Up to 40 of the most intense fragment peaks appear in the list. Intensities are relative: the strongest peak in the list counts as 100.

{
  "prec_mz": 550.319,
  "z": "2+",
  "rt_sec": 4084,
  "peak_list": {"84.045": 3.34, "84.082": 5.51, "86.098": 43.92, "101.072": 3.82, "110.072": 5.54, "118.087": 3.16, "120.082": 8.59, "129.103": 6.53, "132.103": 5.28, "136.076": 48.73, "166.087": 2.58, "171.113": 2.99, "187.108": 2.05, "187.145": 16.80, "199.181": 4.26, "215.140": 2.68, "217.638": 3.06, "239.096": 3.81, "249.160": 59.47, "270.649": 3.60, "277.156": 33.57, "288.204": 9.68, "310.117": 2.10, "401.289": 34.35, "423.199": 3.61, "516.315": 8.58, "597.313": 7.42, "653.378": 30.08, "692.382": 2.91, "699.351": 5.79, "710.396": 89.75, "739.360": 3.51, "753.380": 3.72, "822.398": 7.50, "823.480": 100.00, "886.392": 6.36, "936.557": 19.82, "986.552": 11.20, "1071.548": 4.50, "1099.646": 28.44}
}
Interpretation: YLLGHDIRI
How sure: near certain
Other possibilities: n/a
Modified residues: none | Formula: C51H82N14O13 | Calculated mass: 1098.6186 Da | Explained intensity: 78% | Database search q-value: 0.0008 | Protein: Alpha-1,6-mannosylglycoprotein 6-beta-N-acetylglucosaminyltransferase A (MGAT5, Q09328) | Protein positions: 309-317
Annotation:
  86.10 imm. L/I
  110.07 imm. H
  132.10 y1+
  136.08 imm. Y
  171.11 int. LG
  249.16 a2+
  277.16 b2+
  288.20 y2+
  310.12 int. GHD
  401.29 y3+
  423.20 int. LGHD
  516.32 y4+
  653.38 y5+
  692.38 y6-H2O+
  699.35 b6+
  710.40 y6+
  823.48 y7+
  936.56 y8+

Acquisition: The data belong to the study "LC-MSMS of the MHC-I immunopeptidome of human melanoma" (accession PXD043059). organism=Homo sapiens. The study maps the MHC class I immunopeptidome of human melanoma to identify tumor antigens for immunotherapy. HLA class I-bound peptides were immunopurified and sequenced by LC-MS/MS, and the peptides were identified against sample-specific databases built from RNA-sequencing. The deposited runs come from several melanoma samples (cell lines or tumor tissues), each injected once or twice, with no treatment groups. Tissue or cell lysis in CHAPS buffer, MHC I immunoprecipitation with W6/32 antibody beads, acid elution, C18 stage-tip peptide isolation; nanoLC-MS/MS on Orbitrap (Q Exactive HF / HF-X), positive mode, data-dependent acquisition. Undigested sample; no protease applied.